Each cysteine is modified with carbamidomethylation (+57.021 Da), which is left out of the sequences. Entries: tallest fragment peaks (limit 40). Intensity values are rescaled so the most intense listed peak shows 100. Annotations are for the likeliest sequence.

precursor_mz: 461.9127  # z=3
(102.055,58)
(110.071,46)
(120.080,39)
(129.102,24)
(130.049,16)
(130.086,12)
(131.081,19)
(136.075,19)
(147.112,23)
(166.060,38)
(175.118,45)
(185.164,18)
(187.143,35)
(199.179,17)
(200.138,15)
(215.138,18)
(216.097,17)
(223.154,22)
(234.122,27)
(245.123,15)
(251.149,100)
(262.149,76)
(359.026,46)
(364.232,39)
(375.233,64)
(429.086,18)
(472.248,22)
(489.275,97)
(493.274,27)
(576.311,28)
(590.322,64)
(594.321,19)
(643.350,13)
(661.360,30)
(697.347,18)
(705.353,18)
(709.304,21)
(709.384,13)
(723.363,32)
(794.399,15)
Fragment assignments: 175.12 -> y1 | 262.15 -> y2 | 375.23 -> y3 | 489.28 -> y4 | 590.32 -> y5 | 661.36 -> y6 | 251.15 -> b2 | 364.23 -> b3 | 493.27 -> b4 | 594.32 -> b5 | 723.36 -> b6 | 794.40 -> b7 | 245.12 -> y2-17 | 472.25 -> y4-17 | 643.35 -> y6-18 | 576.31 -> b5-18 | 705.35 -> b6-18 | 223.15 -> a2 | 216.10 -> int(TN) | 102.06 -> immonium E | 110.07 -> immonium H
Assignment: IHLETEATNISR
Confidence in the match: 99%
Mods: none
Elemental formula: C58H98N18O21
Calculated monoisotopic mass: 1382.7154 Da
Mass error: +0.6 ppm
Explained intensity: 66%
Organism: Sparus aurata
Observed mass: 1382.716 Da

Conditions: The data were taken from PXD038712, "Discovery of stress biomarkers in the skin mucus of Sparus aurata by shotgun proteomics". Organism: Sparus aurata. Skin mucus diluted, solubilised with DTT/EDTA buffer, cleaned up with a 2D clean-up kit, SP3 preparation, trypsin/LysC digestion; nanoLC C18 (50 cm) on Q Exactive, positive DDA top-10 HCD. Recorded for this sample: material: skin mucus; treatment: hypoxia. The protein sample was treated with trypsin for digestion. Measured on Q Exactive.